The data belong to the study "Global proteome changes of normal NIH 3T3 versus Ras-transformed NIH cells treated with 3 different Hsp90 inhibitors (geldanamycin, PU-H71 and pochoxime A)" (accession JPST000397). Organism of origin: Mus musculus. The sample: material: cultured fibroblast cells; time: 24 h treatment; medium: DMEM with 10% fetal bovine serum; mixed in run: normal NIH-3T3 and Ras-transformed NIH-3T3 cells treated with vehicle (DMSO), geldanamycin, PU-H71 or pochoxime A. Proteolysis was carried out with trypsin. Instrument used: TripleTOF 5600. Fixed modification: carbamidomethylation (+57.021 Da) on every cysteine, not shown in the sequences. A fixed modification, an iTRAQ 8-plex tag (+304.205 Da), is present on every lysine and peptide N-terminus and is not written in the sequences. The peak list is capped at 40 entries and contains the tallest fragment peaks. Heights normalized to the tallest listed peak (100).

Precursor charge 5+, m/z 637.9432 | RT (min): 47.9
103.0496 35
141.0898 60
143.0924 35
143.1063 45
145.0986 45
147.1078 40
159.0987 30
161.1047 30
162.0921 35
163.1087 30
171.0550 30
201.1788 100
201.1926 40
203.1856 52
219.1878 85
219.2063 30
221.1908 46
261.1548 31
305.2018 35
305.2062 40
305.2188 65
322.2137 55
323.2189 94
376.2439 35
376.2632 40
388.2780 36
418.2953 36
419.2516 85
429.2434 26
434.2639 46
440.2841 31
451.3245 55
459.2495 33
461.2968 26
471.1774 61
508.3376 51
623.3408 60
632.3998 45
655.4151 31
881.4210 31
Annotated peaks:
* 451.32 = y1 +K
* 508.34 = y2 +G
* 655.42 = y3 +F
* 419.25 = b1 +N
* 623.34 = b3 +FG
* 881.42 = b5 +EE
Best match: NFGEEVDDGNLKELFSQFGK - 0.90
PTMs: only the fixed ones
Calculated mass: 3184.6809 Da
Error: -0.4 ppm
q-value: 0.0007
From protein: Polyadenylate-binding protein (Pabpc4, Q6PHQ9)
Residues: 197-216
Protein's organism: Mus musculus
Observed mass: 3184.680 Da